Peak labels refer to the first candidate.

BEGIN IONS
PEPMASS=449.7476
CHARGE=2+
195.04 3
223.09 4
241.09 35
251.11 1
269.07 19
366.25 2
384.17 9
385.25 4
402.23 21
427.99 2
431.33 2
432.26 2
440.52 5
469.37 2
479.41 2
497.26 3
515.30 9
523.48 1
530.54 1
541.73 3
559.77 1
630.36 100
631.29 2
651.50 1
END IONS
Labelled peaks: no assignments
Best match: unknown
Neutral mass: 897.481 Da

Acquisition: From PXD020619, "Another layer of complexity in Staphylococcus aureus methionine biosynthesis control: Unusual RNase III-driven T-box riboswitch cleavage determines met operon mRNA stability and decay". This one is from Staphylococcus aureus subsp. aureus str. Newman. Recorded for this sample: strain: Newman; material: cells; medium: chemically defined medium without methionine; treatment: methionine addition after methionine deprivation; dose: 10 mM methionine. Cleavage enzyme: trypsin. These are deconvoluted peaks, so an ion of higher charge, the precursor included, can appear at its 1+ m/z.